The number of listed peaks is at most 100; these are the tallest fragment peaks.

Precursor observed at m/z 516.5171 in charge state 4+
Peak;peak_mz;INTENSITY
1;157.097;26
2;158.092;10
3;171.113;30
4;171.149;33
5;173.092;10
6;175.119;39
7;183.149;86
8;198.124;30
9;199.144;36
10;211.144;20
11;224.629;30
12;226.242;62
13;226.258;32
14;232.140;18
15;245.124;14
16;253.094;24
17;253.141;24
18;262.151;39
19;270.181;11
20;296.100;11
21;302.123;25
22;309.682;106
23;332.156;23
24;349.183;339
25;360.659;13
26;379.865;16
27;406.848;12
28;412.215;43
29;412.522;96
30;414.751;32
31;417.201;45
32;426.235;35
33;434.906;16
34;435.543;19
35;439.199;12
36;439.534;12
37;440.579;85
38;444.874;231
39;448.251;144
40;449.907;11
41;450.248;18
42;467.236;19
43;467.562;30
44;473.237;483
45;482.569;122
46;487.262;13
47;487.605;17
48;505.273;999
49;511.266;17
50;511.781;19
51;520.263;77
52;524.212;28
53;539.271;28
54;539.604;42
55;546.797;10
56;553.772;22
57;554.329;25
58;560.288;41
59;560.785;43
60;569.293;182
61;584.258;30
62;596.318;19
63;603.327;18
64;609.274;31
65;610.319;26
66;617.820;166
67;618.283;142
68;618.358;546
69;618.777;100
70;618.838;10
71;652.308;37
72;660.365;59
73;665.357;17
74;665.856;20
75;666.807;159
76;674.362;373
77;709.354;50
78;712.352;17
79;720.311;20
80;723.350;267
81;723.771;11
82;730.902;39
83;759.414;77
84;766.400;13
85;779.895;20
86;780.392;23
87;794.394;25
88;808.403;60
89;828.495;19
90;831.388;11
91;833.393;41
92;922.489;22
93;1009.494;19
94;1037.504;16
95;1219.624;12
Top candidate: KS[+79.9663]IDKPPHHDPILGVSSR (confidence 99%)
PTMs: phosphorylation on S2 | Chemical formula: C87H144N27O29P | Explained intensity: 74% | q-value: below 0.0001 | Observed mass: 2062.039 Da | Order not shown by the fragments: K1-S2, I3-D4, P6-D10
Matched peaks: int. GV 157.097, y1-NH3 158.092, int. LG 171.113, y1 175.119, int. PI-CO 183.149, b2-H3PO4 198.124, int. PI 211.144, y4²⁺ 224.629, y2-NH3 245.124, int. HD 253.094, y5²⁺ 253.141, y2 262.151, int. LGV 270.181, b2 296.100, y6²⁺ 309.682, y3-NH3 332.156, y3 349.183, b10³⁺ 412.522, y8²⁺ 414.751, b4-H3PO4 426.235, b11³⁺ 444.874, y4 448.251, b12³⁺ 482.569, y5-H2O 487.262, y5 505.273, b9-H3PO4²⁺ 511.781, b13³⁺ 520.263, b4 524.212, b14³⁺ 539.271, b14³⁺ 13C 539.604, b5-H3PO4 554.329, b10-H3PO4²⁺ 569.293, int. PPHHD 584.258, b10-H2O²⁺ 609.274, b11-H3PO4²⁺ 617.820, b10²⁺ 618.283, y6 618.358, b5 652.308, b11²⁺ 666.807, b12-H3PO4²⁺ 674.362, b12²⁺ 723.350, b13-H3PO4²⁺ 730.902, b14-H3PO4²⁺ 759.414, b13²⁺ 779.895, b13²⁺ 13C 780.392, b14²⁺ 808.403, y8 828.495

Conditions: The sample material stems from Arabidopsis thaliana. Recorded for this sample: strain: Col-0; genotype: wild type; material: root; treatment: abscisic acid (ABA); dose: 50 µM; time: 0 min; extract: phosphopeptide enrichment (HAMMOC). For digestion, trypsin was used. Instrument: Q Exactive, HCD.